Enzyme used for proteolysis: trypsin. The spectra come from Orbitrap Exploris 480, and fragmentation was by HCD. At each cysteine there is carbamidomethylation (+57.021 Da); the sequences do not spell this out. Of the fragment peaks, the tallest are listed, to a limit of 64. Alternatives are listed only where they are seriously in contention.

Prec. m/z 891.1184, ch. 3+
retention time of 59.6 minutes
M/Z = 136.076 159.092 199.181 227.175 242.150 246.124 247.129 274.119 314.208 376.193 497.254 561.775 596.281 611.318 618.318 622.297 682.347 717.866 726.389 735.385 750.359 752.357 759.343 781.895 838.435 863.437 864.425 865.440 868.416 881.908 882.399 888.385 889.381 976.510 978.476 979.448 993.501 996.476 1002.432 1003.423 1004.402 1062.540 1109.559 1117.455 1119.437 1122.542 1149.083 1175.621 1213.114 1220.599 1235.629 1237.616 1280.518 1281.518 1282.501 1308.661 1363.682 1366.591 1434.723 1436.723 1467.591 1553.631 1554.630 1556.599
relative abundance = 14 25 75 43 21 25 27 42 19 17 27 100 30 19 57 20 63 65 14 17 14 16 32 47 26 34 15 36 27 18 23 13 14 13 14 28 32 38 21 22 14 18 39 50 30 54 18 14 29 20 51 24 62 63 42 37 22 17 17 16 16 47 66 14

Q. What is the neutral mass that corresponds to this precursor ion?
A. 2670.333 Da, which is the difference m/z − 1.00728 multiplied by 3.

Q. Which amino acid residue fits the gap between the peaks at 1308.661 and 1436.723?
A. A residue mass of 128.059, that of glutamine (Q), matches the observed gap of 128.062.

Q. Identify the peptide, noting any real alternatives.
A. KLHDEEIQELQAQIQEQHVQID, 99%

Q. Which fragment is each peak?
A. int IQ = 242.150, y(2)+ = 247.129, b(8)++ = 497.254, b(9)++ = 561.775, y(5)+ = 611.318, b(10)++ = 618.318, b(11)++ = 682.347, b(12)++ = 717.866, b(6)+ = 752.357, b(13)++ = 781.895, b(14)++ = 838.435, b(7)+ = 865.440, y(7)+ = 868.416, y(8)-NH3+ = 979.448, b(8)+ = 993.501, y(8)+ = 996.476, y(9)+ = 1109.559, b(9)+ = 1122.542, b(19)++ = 1149.083, b(20)++ = 1213.114, y(10)-NH3+ = 1220.599, b(10)+ = 1235.629, y(10)+ = 1237.616, y(11)+ = 1308.661, b(11)+ = 1363.682, b(12)+ = 1434.723, y(12)+ = 1436.723

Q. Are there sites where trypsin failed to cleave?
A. After K1; 1 in total.

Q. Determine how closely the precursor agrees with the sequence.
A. +3.2 ppm, based on a calculated m/z of 891.1156.

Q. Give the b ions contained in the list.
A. b6, b7, b8, b9, b10, b11, b12, b13, b14, b19 and b20.